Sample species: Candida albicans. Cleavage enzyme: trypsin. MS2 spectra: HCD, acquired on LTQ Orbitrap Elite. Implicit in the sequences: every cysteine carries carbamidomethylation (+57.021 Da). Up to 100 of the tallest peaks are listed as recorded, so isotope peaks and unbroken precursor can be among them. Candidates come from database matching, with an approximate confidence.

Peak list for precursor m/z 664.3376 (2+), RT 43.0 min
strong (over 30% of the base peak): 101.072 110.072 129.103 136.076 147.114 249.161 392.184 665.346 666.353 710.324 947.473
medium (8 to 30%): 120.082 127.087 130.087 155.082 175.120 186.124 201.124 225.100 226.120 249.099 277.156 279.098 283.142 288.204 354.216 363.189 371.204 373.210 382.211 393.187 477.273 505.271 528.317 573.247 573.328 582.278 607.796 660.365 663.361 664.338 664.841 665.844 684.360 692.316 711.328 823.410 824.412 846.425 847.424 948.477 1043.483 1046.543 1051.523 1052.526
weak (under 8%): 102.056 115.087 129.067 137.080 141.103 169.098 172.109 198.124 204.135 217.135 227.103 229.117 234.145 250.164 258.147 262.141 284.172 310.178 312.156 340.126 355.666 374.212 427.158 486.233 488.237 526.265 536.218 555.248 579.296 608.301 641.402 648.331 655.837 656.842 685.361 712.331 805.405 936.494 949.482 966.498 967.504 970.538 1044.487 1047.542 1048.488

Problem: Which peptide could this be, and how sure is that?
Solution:
1. LYDIIHSDSHK - 99%

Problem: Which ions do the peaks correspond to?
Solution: immonium H at 110.072, y1-H2O at 129.103, y1-NH3 at 130.087, immonium Y at 136.076, immonium Y isotope at 137.080, y1 at 147.114, a2 at 249.161, a2 isotope at 250.164, b2 at 277.156, y2 at 284.172, HSD internal at 340.126, y6(2+) at 355.666, y3 at 371.204, b3 at 392.184, b3 isotope at 393.187, HSDS internal at 427.158, a4 at 477.273, y4 at 486.233, b4 at 505.271, y9(2+) at 526.265, b10-H2O(2+) at 582.278, y10(2+) at 607.796, y10(2+) isotope at 608.301, parent(2+) at 664.338, parent(2+) isotope at 664.841, y6-H2O at 692.316, y6 at 710.324, y6 isotope at 711.328, y6 2nd isotope at 712.331, y7-H2O at 805.405, y7 at 823.410, y7 isotope at 824.412, y8 at 936.494, y9 at 1051.523, y9 isotope at 1052.526
Likely interfering peptide: GPQVTGESPITDK [z=2] - b2 at 155.082, y2 at 262.141, b3 at 283.142, y3 at 363.189, b4 at 382.211, y5 at 573.328, y8 at 846.425, y9 at 947.473, b10 at 966.498, y10 at 1046.543